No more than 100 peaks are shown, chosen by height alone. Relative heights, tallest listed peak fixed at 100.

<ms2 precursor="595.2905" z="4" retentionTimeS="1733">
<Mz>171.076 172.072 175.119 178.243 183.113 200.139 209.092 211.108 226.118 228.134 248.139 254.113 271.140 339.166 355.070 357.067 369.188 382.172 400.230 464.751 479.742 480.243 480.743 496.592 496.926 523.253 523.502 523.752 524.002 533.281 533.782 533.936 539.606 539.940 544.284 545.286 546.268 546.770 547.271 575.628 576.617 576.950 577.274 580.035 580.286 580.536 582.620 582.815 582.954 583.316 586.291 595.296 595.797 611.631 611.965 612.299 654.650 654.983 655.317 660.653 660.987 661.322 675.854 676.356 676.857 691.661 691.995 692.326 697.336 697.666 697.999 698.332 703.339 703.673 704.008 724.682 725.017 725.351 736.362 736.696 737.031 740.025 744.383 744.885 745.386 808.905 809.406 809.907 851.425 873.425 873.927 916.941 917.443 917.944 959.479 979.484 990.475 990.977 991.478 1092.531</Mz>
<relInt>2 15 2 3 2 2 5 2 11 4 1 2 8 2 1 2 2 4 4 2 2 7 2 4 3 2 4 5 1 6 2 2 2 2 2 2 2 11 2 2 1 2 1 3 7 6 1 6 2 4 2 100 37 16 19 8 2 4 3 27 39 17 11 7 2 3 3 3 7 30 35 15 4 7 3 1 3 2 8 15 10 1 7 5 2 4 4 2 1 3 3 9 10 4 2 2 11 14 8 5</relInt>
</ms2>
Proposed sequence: [Carbamyl]-QVQFSEEHWVHESGRPVQR - likely, 75%
Precursor neutral mass: 2377.133 Da
Assignments:
660.987	y16+++ isotope
660.653	y16+++
611.965	y15+++ isotope
661.322	y16+++ 2nd isotope
611.631	y15+++
172.072	b1
736.696	y18+++ isotope
990.977	y16++ isotope
675.854	y11++
990.475	y16++
917.443	y15++ isotope
737.031	y18+++ 2nd isotope
916.941	y15++
736.362	y18+++
271.140	b2
991.478	y16++ 2nd isotope
612.299	y15+++ 2nd isotope
676.356	y11++ isotope
703.673	y17+++ isotope
744.383	y12++
533.281	y9++
582.815	y10++
744.885	y12++ isotope
496.592	y12+++
808.905	y13++
917.944	y15++ 2nd isotope
583.316	y10++ isotope
703.339	y17+++
400.230	y7++
809.406	y13++ isotope
382.172	b3-NH3
496.926	y12+++ isotope
704.008	y17+++ 2nd isotope
873.927	y14++ isotope
873.425	y14++
533.782	y9++ isotope
546.268	b4
254.113	b2-NH3
175.119	y1
539.940	y13+++ isotope
539.606	y13+++
676.857	y11++ 2nd isotope
464.751	y8++
582.954	y14+++ isotope
809.907	y13++ 2nd isotope
745.386	y12++ 2nd isotope
582.620	y14+++

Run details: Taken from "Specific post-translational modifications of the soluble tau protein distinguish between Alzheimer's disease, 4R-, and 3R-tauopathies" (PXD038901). Organism of origin: Homo sapiens. Cleaved with trypsin. Spectra were recorded on Orbitrap Fusion Lumos using HCD fragmentation.